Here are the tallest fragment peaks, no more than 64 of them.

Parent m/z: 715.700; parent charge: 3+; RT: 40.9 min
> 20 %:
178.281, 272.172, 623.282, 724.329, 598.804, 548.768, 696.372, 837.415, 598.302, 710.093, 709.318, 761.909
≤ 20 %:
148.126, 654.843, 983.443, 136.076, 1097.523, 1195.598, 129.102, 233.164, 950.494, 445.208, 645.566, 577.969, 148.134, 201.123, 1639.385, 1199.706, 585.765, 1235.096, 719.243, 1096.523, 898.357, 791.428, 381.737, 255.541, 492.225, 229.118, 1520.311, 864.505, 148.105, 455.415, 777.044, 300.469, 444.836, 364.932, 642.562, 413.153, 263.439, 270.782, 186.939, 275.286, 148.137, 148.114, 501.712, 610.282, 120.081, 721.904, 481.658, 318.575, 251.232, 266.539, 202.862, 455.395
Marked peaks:
- 623.28: y7
- 724.33: y8
- 837.42: y9
- 950.49: y10
- 983.44: b9
- 492.23: b9++
- 1096.52: b10
- 548.77: b10++
- 1195.60: b11
- 598.30: b11++
- 654.84: b12++
- 761.91: b14++
- 129.10: y1-H2O
- 598.80: b11++ M+1
- 1097.52: b10 M+1
Best hit: SVSESHDIQLVIITGM(ox)SGAGK
How sure: 0.90
Elemental formula: C90H153N25O33S; Share of listed intensity explained: 33%; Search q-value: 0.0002; From protein: Nucleotide-binding protein YvcJ (yvcJ, O06973); Observed mass: 2144.078 Da; Residues the ladder does not order: S1-Q9, G15-K21

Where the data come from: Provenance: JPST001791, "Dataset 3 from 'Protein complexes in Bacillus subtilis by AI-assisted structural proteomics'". The sample derives from Bacillus subtilis subsp. subtilis str. 168. In-cell crosslinking mass spectrometry with the cleavable crosslinker DSSO was used to map protein-protein interactions in Bacillus subtilis. For this dataset the soluble proteome of crosslinked cells was separated by protein size exclusion chromatography into pools, each digested, with crosslinked peptides enriched and fractionated by cation exchange and peptide size exclusion chromatography before LC-MS; results were used to validate AlphaFold-Multimer models. Protein cleavage by trypsin. Instrument of acquisition: Orbitrap Fusion Lumos.